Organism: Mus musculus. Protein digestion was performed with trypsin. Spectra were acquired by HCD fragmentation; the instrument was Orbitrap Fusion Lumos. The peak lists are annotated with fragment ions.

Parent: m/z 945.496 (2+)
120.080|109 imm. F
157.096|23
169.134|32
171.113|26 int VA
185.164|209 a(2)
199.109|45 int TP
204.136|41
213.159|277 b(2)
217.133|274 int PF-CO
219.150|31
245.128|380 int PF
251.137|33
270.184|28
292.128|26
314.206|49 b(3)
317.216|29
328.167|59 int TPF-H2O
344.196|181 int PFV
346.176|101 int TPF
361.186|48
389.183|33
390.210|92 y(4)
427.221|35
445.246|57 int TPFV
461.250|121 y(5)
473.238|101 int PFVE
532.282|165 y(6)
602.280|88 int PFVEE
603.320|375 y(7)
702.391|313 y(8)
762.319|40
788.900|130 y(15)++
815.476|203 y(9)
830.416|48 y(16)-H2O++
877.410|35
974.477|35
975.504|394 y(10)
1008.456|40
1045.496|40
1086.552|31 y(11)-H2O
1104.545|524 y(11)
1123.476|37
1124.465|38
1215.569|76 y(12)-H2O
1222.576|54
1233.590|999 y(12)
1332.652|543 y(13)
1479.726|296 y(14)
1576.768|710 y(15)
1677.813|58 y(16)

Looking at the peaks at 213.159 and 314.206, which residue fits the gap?
Taking the difference yields 101.047, in agreement with threonine (T), residue mass 101.048.

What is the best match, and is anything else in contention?
VLTPFVEEC[Carbamidomethyl]LVAAAGGTR (confidence 99%)

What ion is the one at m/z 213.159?
That peak, m/z 213.159, is b(2): the first 2 residues (VL), charge 1+.

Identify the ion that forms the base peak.
Peak at m/z 1233.590, assigned y(12): the last 12 residues (EECLVAAAGGTR), charge 1+.

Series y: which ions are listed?
y4, y5, y6, y7, y8, y9, y10, y11, y12, y13, y14, y15 and y16.

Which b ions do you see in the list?
b2 and b3.